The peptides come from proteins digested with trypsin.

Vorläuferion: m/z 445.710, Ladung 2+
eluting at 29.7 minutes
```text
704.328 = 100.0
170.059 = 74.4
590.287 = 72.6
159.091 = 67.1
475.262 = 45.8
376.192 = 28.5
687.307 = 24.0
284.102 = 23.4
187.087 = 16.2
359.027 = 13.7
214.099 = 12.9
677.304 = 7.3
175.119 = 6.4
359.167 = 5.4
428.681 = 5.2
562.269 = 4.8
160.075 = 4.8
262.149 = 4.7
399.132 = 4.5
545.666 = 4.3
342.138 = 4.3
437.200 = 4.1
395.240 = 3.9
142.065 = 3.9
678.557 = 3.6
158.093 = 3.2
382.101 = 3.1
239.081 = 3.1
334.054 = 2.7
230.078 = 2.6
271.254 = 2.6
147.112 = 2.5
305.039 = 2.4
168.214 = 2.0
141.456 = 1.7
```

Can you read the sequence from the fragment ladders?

The 2+ precursor ion, m/z 445.710, has neutral mass 889.405 Da.

In the y series, reading runs from the C-terminus and begins at water plus a proton (19.018):
y1 175.119: +156.101 = R
y2 262.149: +87.030 = S
y3 376.192: +114.043 = N
y4 475.262: +99.070 = V
y5 590.287: +115.025 = D
y6 704.328: +114.041 = N
The whole peptide (MH+) lies 186.08 above the last y ion, matching W

With a calculated mass of 889.404 Da, WNDVNSR is the matched peptide.

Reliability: 0.99
Labelled peaks: 158.09 y1-NH3, 159.09 immonium W, 175.12 y1, 230.08 internal ND, 262.15 y2, 284.10 b2-NH3, 359.17 y3-NH3, 376.19 y3, 399.13 b3-NH3, 437.20 precursor-NH3^2+, 475.26 y4, 590.29 y5, 687.31 y6-NH3, 704.33 y6